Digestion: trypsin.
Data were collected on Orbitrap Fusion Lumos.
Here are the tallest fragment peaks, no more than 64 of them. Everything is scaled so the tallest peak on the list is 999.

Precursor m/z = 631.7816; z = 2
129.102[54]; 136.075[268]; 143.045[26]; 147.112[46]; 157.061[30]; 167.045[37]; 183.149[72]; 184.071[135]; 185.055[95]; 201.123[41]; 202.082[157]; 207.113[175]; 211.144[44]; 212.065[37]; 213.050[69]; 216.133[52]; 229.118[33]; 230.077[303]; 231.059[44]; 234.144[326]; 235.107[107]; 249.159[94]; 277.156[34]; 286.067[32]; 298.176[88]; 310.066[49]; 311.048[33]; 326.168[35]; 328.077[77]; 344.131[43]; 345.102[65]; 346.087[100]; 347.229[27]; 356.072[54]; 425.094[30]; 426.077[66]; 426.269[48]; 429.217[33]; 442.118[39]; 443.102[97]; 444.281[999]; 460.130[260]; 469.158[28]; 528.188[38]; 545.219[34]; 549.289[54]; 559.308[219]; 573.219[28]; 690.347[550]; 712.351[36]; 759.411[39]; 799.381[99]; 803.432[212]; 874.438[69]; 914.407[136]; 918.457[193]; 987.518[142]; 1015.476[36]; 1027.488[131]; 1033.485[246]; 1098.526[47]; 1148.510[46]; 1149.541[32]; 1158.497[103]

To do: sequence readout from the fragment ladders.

Converting the precursor at m/z 631.7816 (2+) to neutral mass gives 1261.549 Da.

From a start of water plus a proton (19.018), the y ions read from the C-terminal end:
y1 147.112: +128.094 = K
y2 234.144: +87.032 = S
y3 347.229: +113.085 = L/I
y4 444.281: +97.052 = P
y5 559.308: +115.027 = D
y6 690.347: +131.039 = M
y7 803.432: +113.085 = L/I
y8 918.457: +115.025 = D
y9 1033.485: +115.028 = D
y10 1148.510: +115.025 = D
Gap between the last y ion and the whole peptide (MH+): 114.05 = N

b ladder, read from the N-terminal end, beginning with a proton (1.007):
b2 230.077: +229.070 = a mass that would fit D + N
b3 345.102: +115.025 = D
b4 460.130: +115.028 = D
b5 573.219: +113.089 = L/I

Answer: the peptide is NDDDIMDPISK, with calculated mass 1261.550 Da. Note that the steps do not separate L from I.

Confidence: 99%
Peaks accounted for: 129.102 y1-H2O, 147.112 y1, 183.149 int PI-CO, 201.123 int IS, 202.082 a2, 211.144 int PI, 212.065 b2-H2O, 213.050 b2-NH3, 216.133 y2-H2O, 229.118 int DI, 230.077 b2, 231.059 int DD, 234.144 y2, 298.176 int PIS, 326.168 int DPI, 328.077 b3-NH3, 345.102 b3, 346.087 int DDD, 347.229 y3, 426.269 y4-H2O, 442.118 b4-H2O, 443.102 b4-NH3, 444.281 y4, 460.130 b4, 545.219 a5, 559.308 y5, 573.219 b5, 690.347 y6, 803.432 y7, 918.457 y8, 1015.476 y9-H2O, 1033.485 y9, 1148.510 y10